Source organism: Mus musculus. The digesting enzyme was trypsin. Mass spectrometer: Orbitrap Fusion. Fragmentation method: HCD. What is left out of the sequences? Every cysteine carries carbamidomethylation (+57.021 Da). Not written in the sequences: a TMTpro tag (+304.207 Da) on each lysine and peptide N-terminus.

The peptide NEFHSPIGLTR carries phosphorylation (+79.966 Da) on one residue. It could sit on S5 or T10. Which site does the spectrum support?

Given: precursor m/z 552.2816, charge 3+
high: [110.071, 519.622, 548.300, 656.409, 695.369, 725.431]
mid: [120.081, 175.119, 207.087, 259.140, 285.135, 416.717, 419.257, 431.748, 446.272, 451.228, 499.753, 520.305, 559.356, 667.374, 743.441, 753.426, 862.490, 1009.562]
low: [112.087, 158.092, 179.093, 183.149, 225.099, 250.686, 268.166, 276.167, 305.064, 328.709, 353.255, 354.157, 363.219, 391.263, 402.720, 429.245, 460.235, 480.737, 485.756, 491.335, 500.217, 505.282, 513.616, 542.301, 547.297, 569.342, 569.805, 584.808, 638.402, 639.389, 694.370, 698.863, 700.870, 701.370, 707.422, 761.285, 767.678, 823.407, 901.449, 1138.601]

Ion(s) y4 at 446.272, y5 at 559.356 and y6 at 656.409: match for S5, no match for T10. Result: site S5, NEFHS[+79.9663]PIGLTR.

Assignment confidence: confident, 99%
Ions assigned:
  110.071 imm(H)
  112.087 imm(R-NH3)
  120.081 imm(F)
  158.092 y1-NH3
  175.119 y1
  259.140 y2-NH3
  268.166 int(PIG)
  276.167 y2
  285.135 int(FH)
  305.064 int(HS[+79.9663])
  328.709 y6++
  363.219 y7-H3PO4++
  391.263 a1
  416.717 b4++
  419.257 b1
  429.245 y4-NH3
  431.748 y8-H3PO4++
  446.272 y4
  451.228 b5-H3PO4++
  480.737 y8++
  499.753 b6-H3PO4++
  500.217 b5++
  505.282 y9-H3PO4++
  519.622 parent-H3PO4+++
  520.305 a2
  548.300 b2
  559.356 y5
  569.805 y10-H3PO4++
  584.808 b8-H3PO4++
  638.402 y6-H2O
  656.409 y6
  667.374 a3
  695.369 b3
  725.431 y7-H3PO4
  823.407 y7
  862.490 y8-H3PO4
  901.449 b5-H3PO4
  1009.562 y9-H3PO4
  1138.601 y10-H3PO4